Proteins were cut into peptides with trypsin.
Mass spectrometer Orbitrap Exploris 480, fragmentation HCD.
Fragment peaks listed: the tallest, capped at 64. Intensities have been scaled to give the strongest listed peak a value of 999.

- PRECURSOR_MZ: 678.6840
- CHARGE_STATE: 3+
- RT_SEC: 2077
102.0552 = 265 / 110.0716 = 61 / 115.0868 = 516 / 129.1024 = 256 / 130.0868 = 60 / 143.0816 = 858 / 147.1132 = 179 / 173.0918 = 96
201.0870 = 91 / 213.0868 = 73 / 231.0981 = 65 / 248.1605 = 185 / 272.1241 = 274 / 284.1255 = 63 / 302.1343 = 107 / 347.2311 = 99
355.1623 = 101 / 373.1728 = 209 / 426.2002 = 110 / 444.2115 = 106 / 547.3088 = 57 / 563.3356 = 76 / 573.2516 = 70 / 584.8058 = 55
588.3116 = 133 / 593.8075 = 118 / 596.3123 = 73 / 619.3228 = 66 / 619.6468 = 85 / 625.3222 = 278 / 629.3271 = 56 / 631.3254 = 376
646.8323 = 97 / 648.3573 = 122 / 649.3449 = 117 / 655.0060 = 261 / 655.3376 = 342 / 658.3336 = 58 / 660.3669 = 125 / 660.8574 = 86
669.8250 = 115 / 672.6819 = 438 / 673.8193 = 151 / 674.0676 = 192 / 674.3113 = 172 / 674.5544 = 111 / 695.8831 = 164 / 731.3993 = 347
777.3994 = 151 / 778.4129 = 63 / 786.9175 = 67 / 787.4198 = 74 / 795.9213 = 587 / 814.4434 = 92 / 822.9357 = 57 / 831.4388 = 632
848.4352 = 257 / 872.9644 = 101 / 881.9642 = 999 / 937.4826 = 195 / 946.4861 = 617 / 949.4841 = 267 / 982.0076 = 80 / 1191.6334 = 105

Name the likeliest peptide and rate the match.
AAETAEAAKNKTAETAEVTK (firm)

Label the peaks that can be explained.
102.06 -> immonium E; 115.09 -> a2+; 129.10 -> y1-H2O+; 130.09 -> y1-NH3+; 143.08 -> b2+; 147.11 -> y1+; 173.09 -> TA internal; 201.09 -> AE internal; 213.09 -> ET-H2O internal; 231.10 -> ET internal; 248.16 -> y2+; 272.12 -> b3+; 284.13 -> AET-H2O internal; 302.13 -> AET internal; 347.23 -> y3+; 355.16 -> b4-H2O+; 373.17 -> b4+; 426.20 -> b5-H2O+; 444.21 -> b5+; 547.31 -> y5+; 573.25 -> b6+; 584.81 -> b12-H2O++; 588.31 -> y17+++; 593.81 -> b12++; 596.31 -> y11++; 629.33 -> b13++; 631.33 -> y6-NH3+; 648.36 -> y6+; 655.01 -> y19+++; 655.34 -> y19+++ isotope; 660.37 -> y12++; 672.68 -> p-H2O+++; 695.88 -> y13++; 731.40 -> y14++; 777.40 -> y7+; 786.92 -> y15-H2O++; 787.42 -> y15-H2O++ isotope; 795.92 -> y15++; 831.44 -> y16++; 848.44 -> y8+; 872.96 -> y17-H2O++; 881.96 -> y17++; 937.48 -> y18-H2O++; 946.49 -> y18++; 949.48 -> y9+; 982.01 -> y19++; 1191.63 -> y11+